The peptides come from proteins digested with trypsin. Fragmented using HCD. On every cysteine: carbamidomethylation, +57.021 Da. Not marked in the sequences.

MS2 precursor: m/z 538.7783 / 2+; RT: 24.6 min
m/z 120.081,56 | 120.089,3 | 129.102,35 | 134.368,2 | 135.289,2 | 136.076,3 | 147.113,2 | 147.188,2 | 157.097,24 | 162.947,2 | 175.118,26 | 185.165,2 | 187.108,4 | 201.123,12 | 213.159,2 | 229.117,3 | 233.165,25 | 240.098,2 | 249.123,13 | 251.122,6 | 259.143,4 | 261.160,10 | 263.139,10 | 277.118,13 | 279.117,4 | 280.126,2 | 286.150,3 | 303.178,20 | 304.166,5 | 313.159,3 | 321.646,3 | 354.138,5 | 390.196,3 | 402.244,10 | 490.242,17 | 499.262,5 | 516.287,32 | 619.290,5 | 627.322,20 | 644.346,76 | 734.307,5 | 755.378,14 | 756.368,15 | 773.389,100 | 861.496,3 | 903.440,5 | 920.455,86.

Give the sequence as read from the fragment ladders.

Precursor m/z 538.7783 at 2+ works out to 1075.542 Da neutral mass.

In the y series, reading runs from the C-terminus and begins at water plus a proton (19.018):
y1 175.118: +156.100 = R
y2 303.178: +128.060 = Q
y3 402.244: +99.066 = V
y4 516.287: +114.043 = N
y5 644.346: +128.059 = Q
y6 773.389: +129.043 = E
y7 920.455: +147.066 = F
What remains between the final y ion and the whole peptide (MH+)? 156.09 = possibly R, or G + V

Series: b; read from: N-terminus; start: a proton (1.007):
b ion 157.097: +156.090 = possibly R, or G + V
b ion 304.166: +147.069 = F

Putting the steps together: <156.090>FEQNVQR. This is not a full sequence.

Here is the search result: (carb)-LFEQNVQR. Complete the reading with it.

- (carb)-L: calculated 156.090, observed 156.090
Calculated mass 1075.541 Da; observed 1075.542 Da.

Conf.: near certain
Peak labels:
m/z 175.12: y1+
m/z 303.18: y2+
m/z 402.24: y3+
m/z 516.29: y4+
m/z 644.35: y5+
m/z 773.39: y6+
m/z 920.46: y7+
m/z 157.10: b1+
m/z 304.17: b2+
m/z 499.26: y4-NH3+
m/z 627.32: y5-NH3+
m/z 755.38: y6-H2O+
m/z 756.37: b6-H2O+
m/z 129.10: a1+
m/z 249.12: int. FE-CO
m/z 277.12: int. FE
m/z 120.08: F immonium